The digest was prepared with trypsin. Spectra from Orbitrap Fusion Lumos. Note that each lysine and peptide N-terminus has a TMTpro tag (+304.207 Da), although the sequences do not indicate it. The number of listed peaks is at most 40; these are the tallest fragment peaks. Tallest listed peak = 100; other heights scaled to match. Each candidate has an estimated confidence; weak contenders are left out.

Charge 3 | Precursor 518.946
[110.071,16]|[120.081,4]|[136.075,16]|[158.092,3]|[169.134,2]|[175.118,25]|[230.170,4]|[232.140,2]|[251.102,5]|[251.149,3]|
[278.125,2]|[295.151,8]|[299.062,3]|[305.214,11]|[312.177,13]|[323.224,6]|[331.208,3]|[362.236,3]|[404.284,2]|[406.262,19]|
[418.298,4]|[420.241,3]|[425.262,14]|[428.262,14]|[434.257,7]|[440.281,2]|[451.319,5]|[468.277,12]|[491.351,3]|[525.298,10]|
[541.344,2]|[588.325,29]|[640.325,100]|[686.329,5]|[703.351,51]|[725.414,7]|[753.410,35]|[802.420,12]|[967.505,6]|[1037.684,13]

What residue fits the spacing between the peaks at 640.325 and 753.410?
The gap is 113.085, which matches leucine or isoleucine (L/I), residue mass 113.084.

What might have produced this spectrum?
YGDLVDYLHR [0.99]

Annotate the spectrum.
y1 at 175.118; y2 at 312.177; y3 at 425.262; y4 at 588.325; y5 at 703.351; y6 at 802.420; b1 at 468.277; b2 at 525.298; b3 at 640.325; b4 at 753.410; b6 at 967.505; y1-17 at 158.092; y2-17 at 295.151; y5-17 at 686.329; a1 at 440.281; a4 at 725.414; internal-LH at 251.149; imm. H at 110.071; imm. Y at 136.075; tag ion at 305.214

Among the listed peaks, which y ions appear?
y1, y2, y3, y4, y5 and y6.

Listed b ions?
b1, b2, b3, b4 and b6.